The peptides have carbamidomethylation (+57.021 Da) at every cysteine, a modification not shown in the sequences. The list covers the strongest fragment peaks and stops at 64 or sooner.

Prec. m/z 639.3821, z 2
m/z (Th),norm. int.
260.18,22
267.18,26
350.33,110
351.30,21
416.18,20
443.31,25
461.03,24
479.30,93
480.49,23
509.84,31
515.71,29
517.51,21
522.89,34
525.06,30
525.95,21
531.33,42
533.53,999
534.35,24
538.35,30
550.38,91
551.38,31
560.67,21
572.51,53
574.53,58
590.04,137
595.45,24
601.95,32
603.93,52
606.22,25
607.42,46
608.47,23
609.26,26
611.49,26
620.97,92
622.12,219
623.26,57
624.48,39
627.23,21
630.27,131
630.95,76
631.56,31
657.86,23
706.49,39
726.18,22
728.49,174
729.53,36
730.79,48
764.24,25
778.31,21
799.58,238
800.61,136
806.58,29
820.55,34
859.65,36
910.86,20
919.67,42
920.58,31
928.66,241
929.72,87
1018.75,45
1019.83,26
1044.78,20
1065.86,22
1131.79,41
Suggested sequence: VLHEAGVNVVLK (almost certain, 99%)
Modified residues: none
Formula: C58H100N16O16
Precursor error: -0.5 ppm
Intensity explained: 67%
Cleavages seen: 11 of 11
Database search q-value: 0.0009
Fragment ions:
350.33 b3+
351.30 b3+ isotope
479.30 b4+
480.49 b4+ isotope
533.53 y10++
550.38 b5+
551.38 b5+ isotope
572.51 y5+
590.04 y11++
607.42 b6+
608.47 b6+ isotope
630.27 parent-H2O++
706.49 b7+
728.49 y7+
729.53 y7+ isotope
799.58 y8+
800.61 y8+ isotope
820.55 b8+
919.67 b9+
920.58 b9+ isotope
928.66 y9+
929.72 y9+ isotope
1018.75 b10+
1019.83 b10+ isotope
1131.79 b11+

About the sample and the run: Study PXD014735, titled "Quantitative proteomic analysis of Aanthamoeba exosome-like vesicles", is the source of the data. In terms of species, the sample is from Acanthamoeba castellanii. Recorded for this sample: strain: ATCC 30010; material: extracellular vesicles from culture supernatant; medium: PYG medium (proteose peptone yeast extract glucose); extract: exosome-like vesicle protein, trypsin digest, desalted. Digestion: trypsin. Mass spectrometer: LTQ Orbitrap. Fragmentation method: CID. Expect fragment mass errors of up to 0.5 m/z.